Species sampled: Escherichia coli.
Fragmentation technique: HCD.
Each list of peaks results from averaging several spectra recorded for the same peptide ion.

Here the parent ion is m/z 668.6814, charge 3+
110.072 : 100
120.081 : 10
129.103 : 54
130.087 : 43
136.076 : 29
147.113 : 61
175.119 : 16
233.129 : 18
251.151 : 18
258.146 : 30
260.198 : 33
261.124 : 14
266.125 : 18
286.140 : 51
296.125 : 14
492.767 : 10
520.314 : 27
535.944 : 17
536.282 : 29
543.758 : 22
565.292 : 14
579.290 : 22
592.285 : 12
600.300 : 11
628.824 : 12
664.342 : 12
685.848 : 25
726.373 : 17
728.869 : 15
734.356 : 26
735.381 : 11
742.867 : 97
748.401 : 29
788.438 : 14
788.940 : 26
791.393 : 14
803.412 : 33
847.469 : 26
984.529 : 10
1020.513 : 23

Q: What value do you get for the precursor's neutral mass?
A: Result 2003.022 Da; calc: (m/z − 1.00728) × 3.

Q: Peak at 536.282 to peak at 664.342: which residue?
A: A difference of 128.060 is observed; it matches glutamine (Q), residue mass 128.059.

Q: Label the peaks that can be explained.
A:
ion	m/z
y(1)	147.113
y(2)	260.198
y(4)	520.314
y(6)	748.401
y(7)	847.469
y(8)	984.529
y(8)^2+	492.767
y(13)^2+	803.412
b(3)	286.140
b(5)	536.282
b(6)	664.342
b(9)	1020.513
b(10)^2+	579.290
b(11)^2+	628.824
b(12)^2+	685.848
b(13)^2+	742.867
b(14)^2+	791.393
y(1)-18	129.103
y(1)-17	130.087
y(12)-17^2+	726.373
b(13)-17^2+	734.356
a(3)	258.146
internal PY-28	233.129
internal IH	251.151
internal PY	261.124
internal HQ	266.125
H immonium	110.072
Y immonium	136.076

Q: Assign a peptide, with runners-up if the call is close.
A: N[Deamidated]GIIHQLNEHVNNPYIK [0.99]